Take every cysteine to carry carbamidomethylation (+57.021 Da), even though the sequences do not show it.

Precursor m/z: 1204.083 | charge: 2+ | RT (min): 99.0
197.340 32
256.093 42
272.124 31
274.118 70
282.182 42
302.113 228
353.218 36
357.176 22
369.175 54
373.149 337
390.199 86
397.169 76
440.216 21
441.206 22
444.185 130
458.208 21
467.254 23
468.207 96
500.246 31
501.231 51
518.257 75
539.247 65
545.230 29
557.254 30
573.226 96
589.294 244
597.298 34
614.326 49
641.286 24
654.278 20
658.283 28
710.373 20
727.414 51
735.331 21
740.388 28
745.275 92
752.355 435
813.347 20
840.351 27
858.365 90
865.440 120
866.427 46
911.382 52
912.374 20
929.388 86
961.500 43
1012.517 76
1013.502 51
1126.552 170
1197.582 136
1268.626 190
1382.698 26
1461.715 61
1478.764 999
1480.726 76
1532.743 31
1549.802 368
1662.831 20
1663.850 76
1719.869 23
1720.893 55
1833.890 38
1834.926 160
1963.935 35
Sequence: DWAAEN(+0.98)GLAPLAANFIYAQNEK
Reliability: 0.75
Identified fragments:
197.340 32 ?
256.093 42 ?
272.124 31 int AAE
274.118 70 a2+
282.182 42 int LAP
302.113 228 b2+
353.218 36 int APLA
357.176 22 int N(+0.98)GLA
369.175 54 ?
373.149 337 b3+
390.199 86 y3+
397.169 76 ?
440.216 21 ?
441.206 22 ?
444.185 130 b4+
458.208 21 ?
467.254 23 ?
468.207 96 ?
500.246 31 y4-H2O+
501.231 51 y4-NH3+
518.257 75 y4+
539.247 65 ?
545.230 29 ?
557.254 30 ?
573.226 96 b5+
589.294 244 y5+
597.298 34 ?
614.326 49 int PLAANF
641.286 24 ?
654.278 20 ?
658.283 28 ?
710.373 20 ?
727.414 51 ?
735.331 21 y6-NH3+
740.388 28 ?
745.275 92 b7+
752.355 435 y6+
813.347 20 ?
840.351 27 b8-H2O+
858.365 90 b8+
865.440 120 y7+
866.427 46 ?
911.382 52 b9-H2O+
912.374 20 b9-NH3+
929.388 86 b9+
961.500 43 ?
1012.517 76 y8+
1013.502 51 ?
1126.552 170 y9+
1197.582 136 y10+
1268.626 190 y11+
1382.698 26 ?
1461.715 61 y13-NH3+
1478.764 999 y13+
1480.726 76 ?
1532.743 31 ?
1549.802 368 y14+
1662.831 20 ?
1663.850 76 ?
1719.869 23 ?
1720.893 55 ?
1833.890 38 ?
1834.926 160 y17+
1963.935 35 ?

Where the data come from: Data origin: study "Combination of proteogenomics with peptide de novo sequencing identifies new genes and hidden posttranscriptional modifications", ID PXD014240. Biological source: Sordaria macrospora. The sample: strain: R19027 (wild type); genotype: wild type; genome: PRJNA391581; material: mycelium; time: 7 days; medium: BMM liquid medium; method: trypsin digestion, pH 8. enzyme=trypsin.